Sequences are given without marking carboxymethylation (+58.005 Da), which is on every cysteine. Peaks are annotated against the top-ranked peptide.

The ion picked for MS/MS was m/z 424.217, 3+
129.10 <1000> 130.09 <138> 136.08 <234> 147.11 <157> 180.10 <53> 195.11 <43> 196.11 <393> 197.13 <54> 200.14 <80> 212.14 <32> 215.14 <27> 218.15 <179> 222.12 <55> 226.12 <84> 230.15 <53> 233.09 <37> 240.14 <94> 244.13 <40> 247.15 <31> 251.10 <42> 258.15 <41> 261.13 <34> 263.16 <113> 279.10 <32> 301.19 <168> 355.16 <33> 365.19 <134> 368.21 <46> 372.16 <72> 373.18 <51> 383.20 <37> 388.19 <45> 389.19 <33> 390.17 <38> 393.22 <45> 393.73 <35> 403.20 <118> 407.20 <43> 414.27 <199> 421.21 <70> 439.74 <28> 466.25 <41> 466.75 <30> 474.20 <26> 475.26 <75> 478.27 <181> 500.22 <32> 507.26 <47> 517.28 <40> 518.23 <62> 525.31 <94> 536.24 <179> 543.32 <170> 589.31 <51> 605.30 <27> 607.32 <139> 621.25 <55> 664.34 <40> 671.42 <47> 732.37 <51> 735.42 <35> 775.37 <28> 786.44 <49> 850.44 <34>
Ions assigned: y1-H2O at 129.10, imm(Y) at 136.08, y4-CH4SO at 414.27, y4 at 478.27, b4 at 536.24, y2 at 218.15, y5-CH4SO at 543.32, y3-CH4SO at 301.19, y1 at 147.11, y5 at 607.32, y1-NH3 at 130.09, y3 at 365.19, b3-H2O at 403.20, b2-H2O at 240.14, y2-H2O at 200.14, y8-CH4SO^2 at 475.26, int ELM[Oxidation]-H2O at 372.16, b3 at 421.21, b4-H2O at 518.23, a2 at 230.15, y5-H2O at 589.31, int DKE at 373.18, y7-CH4SO at 786.44, y6-CH4SO at 671.42, y8^2 at 507.26, y6^2 at 368.21, b6-H2O^2 at 388.19, a3 at 393.22, int KYD at 407.20, b2 at 258.15, b5 at 664.34, int ELM[Oxidation] at 390.17, y6 at 735.42, y7 at 850.44, int DKE-H2O at 355.16, b6-H2O at 775.37
Match: [Formyl]-TKYDKELM[Oxidation]AK, fairly confident, 85%; alternatively T[Formyl]KYDKELM[Oxidation]AK, doubtful, 5%
Modified residues: formylation on the N-terminus and oxidation on M8
Chemical formula: C55H91N13O19S
Bond coverage: 8 of 9
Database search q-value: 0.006
Source protein: Paramyosin (MEDL_24660, A0A8S3RM96)
Position in protein: 299-308
Taxon: Mytilus edulis

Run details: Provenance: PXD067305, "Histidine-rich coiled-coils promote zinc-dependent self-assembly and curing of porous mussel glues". The sample under study is from Mytilus edulis. Cleaved with trypsin. Spectra from Orbitrap Fusion.